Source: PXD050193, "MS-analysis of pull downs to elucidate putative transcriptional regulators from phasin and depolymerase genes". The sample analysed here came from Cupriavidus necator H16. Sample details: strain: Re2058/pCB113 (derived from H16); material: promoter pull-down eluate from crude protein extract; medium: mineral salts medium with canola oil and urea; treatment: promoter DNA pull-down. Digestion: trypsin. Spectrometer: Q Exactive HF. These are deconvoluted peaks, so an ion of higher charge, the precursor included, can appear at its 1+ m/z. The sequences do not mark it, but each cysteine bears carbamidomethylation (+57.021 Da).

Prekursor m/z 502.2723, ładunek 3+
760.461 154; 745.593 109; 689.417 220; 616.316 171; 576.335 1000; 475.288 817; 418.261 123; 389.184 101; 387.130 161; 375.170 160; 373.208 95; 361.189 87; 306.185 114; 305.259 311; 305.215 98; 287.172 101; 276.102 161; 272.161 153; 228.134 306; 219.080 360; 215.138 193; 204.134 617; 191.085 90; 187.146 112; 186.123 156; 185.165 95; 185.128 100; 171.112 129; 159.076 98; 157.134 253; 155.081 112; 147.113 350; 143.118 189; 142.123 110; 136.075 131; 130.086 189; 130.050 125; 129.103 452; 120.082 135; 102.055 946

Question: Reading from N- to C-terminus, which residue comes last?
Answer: Lysine (K)

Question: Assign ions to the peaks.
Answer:
m/z 147.113: y1
m/z 204.134: y2
m/z 475.288: y5
m/z 576.335: y6
m/z 689.417: y7
m/z 760.461: y8
m/z 228.134: b2
m/z 375.170: b3
m/z 616.316: b6
m/z 129.103: y1-H2O
m/z 130.086: y1-NH3
m/z 186.123: y2-H2O
m/z 287.172: y3-H2O
m/z 143.118: internal-GI-CO
m/z 157.134: internal-AL-CO
m/z 159.076: internal-TG
m/z 171.112: internal-GI
m/z 185.128: internal-AL
m/z 187.146: internal-LT-CO
m/z 191.085: internal-M[Oxidation]A-CO
m/z 215.138: internal-LT
m/z 219.080: internal-M[Oxidation]A
m/z 272.161: internal-LTG
m/z 276.102: internal-QM[Oxidation]
m/z 373.208: internal-TGLT
m/z 389.184: internal-M[Oxidation]AGI
m/z 102.055: imm E

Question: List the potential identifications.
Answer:
  VQM[Oxidation]AGIEALTGLTGK (confidence 99%)

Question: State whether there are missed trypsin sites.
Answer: None were missed.

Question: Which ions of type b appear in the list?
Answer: b2, b3 and b6.

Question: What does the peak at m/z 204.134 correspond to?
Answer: That peak, m/z 204.134, is y2: the last 2 residues (GK), charge 1+.